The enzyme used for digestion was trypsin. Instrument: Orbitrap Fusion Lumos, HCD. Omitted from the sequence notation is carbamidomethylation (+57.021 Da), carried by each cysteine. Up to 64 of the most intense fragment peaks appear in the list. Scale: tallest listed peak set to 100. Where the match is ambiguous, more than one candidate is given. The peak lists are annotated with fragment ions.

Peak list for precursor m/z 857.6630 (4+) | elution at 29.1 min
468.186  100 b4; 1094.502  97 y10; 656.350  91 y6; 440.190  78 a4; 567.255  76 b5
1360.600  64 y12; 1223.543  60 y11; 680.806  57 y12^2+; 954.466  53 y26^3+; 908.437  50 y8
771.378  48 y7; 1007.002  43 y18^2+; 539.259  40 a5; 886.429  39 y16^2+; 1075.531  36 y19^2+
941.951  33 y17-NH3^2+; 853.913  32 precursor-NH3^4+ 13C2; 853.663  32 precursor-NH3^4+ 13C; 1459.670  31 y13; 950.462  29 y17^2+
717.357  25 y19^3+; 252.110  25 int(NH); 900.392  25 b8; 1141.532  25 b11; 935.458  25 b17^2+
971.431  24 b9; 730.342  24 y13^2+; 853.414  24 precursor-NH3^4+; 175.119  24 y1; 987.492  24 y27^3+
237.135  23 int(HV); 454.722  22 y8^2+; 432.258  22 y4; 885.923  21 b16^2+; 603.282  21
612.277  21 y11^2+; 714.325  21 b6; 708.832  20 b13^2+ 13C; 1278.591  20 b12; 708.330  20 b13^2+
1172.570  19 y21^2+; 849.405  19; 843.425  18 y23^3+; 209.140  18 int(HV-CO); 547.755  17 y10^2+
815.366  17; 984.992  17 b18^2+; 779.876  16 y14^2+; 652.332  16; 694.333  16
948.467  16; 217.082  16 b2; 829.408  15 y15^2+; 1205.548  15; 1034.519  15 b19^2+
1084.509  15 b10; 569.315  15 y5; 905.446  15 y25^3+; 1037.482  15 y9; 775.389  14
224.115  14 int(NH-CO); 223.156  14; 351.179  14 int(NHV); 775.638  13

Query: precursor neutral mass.
First m/z − 1.00728, then × 4: 3426.623 Da.

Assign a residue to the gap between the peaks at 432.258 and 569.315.
Difference 137.057, in line with histidine (H) (residue mass 137.059).

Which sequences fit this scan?
SENHVFADAIGHHIQNVVVHEGEHDSHGSIR
ID confidence: 99%
Other contenders: none

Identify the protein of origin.
AT4G23670 protein (At4g23670, Q9SUR0), residues 26 to 56.

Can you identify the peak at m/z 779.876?
The ion observed at m/z 779.876 is y14^2+. It represents the last 14 residues (VVHEGEHDSHGSIR), charge 2+.

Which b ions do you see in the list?
b2, b4, b5, b6, b8, b9, b10, b11, b12, b13, b16, b17, b18 and b19.